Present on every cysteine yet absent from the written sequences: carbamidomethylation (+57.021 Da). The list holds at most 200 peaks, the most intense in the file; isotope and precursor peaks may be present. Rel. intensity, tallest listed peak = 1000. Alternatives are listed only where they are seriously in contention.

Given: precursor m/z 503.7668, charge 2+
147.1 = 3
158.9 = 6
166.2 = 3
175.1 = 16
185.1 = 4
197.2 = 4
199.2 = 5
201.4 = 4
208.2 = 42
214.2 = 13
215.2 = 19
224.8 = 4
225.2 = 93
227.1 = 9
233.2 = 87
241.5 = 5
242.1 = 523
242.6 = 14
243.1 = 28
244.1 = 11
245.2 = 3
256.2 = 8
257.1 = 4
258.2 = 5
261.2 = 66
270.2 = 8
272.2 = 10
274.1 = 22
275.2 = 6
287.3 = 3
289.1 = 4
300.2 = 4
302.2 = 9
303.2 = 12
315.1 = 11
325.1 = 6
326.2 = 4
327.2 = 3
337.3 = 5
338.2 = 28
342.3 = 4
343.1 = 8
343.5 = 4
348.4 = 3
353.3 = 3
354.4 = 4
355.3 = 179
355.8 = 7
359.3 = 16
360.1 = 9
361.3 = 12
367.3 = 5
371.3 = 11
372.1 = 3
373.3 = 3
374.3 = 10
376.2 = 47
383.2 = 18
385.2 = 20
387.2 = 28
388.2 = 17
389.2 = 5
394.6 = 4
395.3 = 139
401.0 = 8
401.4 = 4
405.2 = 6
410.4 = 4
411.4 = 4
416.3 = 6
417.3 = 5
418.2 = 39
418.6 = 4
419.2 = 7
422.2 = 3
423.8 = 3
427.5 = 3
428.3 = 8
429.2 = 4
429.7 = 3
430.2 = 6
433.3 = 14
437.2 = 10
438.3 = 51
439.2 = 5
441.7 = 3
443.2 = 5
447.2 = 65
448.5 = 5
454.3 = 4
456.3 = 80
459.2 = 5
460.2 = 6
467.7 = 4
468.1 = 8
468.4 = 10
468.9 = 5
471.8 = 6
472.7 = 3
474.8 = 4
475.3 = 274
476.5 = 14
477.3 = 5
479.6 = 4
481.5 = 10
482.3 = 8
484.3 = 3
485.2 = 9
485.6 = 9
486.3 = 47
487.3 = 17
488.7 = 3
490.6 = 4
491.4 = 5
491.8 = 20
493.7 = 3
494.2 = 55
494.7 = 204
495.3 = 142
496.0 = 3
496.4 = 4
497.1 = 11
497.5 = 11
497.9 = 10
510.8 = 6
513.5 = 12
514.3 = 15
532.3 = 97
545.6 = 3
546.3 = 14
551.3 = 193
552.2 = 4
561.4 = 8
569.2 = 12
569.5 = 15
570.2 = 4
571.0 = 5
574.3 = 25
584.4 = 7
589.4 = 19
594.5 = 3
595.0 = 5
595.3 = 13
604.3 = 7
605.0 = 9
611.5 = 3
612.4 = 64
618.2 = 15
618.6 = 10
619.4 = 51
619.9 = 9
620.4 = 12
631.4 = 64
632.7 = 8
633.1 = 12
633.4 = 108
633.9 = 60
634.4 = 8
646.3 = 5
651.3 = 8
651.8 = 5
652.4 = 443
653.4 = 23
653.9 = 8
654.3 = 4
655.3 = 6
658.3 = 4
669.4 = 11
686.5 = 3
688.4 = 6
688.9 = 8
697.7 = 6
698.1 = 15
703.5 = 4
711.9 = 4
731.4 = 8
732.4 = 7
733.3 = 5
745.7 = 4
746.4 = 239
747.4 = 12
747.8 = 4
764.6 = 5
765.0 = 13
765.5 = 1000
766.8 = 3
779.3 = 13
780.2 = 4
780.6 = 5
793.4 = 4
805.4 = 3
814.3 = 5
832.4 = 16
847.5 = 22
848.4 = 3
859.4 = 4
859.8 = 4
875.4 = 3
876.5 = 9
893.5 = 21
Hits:
  LFDGVGGSVR (confidence 0.99)
Mods: none
Chemical formula: C44H71N13O14
Share of listed intensity explained: 22%
Cleavages seen: 7 of 9
From protein: SMP-30/Gluconolactonase/LRE-like region domain-containing protein (AB1Y20_001689, A0AB34K8G5)
Location: 188-197
Organism: Prymnesium parvum
Order not shown by the fragments: G7-S8, V9-R10
Assignments: 233.2 = a2, 261.2 = b2, 274.1 = y2, 376.2 = b3, 418.2 = y4, 438.3 = y9-H2O++, 447.2 = y9++, 475.3 = y5, 494.7 = p-H2O++, 532.3 = b5, 574.3 = y6, 631.4 = y7, 746.4 = y8, 747.4 = y8 13C, 893.5 = y9

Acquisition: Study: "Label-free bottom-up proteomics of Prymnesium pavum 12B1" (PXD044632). The sample analysed here came from Prymnesium parvum. The sample: strain: 12B1; material: lyophilized cell pellet; extract: tryptic peptides (urea/SDS lysate). The protease used was trypsin. Instrument used: Orbitrap Fusion. Fragmentation used: CID. Low-resolution MS/MS; allow 0.5 m/z on fragment masses.